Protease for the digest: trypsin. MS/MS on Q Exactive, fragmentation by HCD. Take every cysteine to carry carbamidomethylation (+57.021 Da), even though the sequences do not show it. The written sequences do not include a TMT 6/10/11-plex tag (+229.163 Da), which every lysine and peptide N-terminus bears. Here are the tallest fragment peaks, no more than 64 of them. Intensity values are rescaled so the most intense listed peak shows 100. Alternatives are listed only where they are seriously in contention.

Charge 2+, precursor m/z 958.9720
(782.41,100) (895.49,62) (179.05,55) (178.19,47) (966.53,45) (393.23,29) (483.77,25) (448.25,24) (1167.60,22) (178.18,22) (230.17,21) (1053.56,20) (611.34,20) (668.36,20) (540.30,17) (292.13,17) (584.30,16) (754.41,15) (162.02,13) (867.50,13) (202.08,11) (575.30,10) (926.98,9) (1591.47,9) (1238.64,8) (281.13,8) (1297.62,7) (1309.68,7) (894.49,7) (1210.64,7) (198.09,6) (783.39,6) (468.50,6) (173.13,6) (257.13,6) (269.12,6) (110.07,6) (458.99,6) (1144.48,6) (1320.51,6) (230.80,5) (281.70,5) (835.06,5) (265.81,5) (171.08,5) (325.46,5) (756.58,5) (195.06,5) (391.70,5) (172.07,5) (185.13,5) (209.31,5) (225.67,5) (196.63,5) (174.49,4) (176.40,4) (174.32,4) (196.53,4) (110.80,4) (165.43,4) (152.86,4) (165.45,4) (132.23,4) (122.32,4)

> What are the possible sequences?
YFAGNLASGGAAGATSLC, very strong

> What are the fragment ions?
172.07 = internal GN, 179.05 = y1, 185.13 = internal LA, 202.08 = internal SGG, 230.17 = tag ion, 257.13 = internal GGAA, 292.13 = y2, 393.23 = b1, 540.30 = b2, 611.34 = b3, 668.36 = b4, 754.41 = a5, 782.41 = b5, 867.50 = a6, 895.49 = b6, 966.53 = b7, 1053.56 = b8, 1167.60 = b10, 1210.64 = a11, 1238.64 = b11, 1309.68 = b12

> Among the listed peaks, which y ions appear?
y1 and y2.

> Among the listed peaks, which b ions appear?
b1, b2, b3, b4, b5, b6, b7, b8, b10, b11 and b12.

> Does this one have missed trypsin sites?
It has none.